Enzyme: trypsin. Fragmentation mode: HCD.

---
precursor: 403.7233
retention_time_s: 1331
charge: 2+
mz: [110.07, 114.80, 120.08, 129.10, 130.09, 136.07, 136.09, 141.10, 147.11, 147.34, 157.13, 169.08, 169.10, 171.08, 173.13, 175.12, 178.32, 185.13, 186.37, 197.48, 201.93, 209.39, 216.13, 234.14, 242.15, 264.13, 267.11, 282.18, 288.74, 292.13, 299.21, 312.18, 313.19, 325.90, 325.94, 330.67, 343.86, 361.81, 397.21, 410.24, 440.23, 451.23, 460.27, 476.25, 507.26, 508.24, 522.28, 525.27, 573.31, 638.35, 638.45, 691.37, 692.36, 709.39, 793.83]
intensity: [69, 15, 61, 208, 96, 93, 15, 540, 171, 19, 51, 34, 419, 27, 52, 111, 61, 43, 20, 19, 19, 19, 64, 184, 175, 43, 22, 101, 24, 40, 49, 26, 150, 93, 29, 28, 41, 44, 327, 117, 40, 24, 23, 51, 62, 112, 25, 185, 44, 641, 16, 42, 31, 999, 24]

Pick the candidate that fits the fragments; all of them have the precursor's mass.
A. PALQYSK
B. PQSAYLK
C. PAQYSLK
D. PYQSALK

PALQYSK, choice A. b and y ions with a match: 10 for A, 2 for B, 4 for C and 2 for D.

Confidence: confident, 99%
Assigned peaks: 709.39: y6, 638.35: y5, 141.10: a2, 169.10: b2, 397.21: y3, 129.10: y1-H2O, 525.27: y4, 234.14: y2, 242.15: internal LQ, 147.11: y1, 313.19: internal ALQ, 410.24: b4, 508.24: y4-NH3, 282.18: b3, 130.09: y1-NH3, 136.07: imm(Y), 216.13: y2-H2O, 507.26: y4-H2O, 157.13: internal AL-CO, 476.25: internal ALQY, 573.31: b5, 185.13: internal AL, 264.13: internal QY-CO, 691.37: y6-H2O, 292.13: internal QY, 692.36: y6-NH3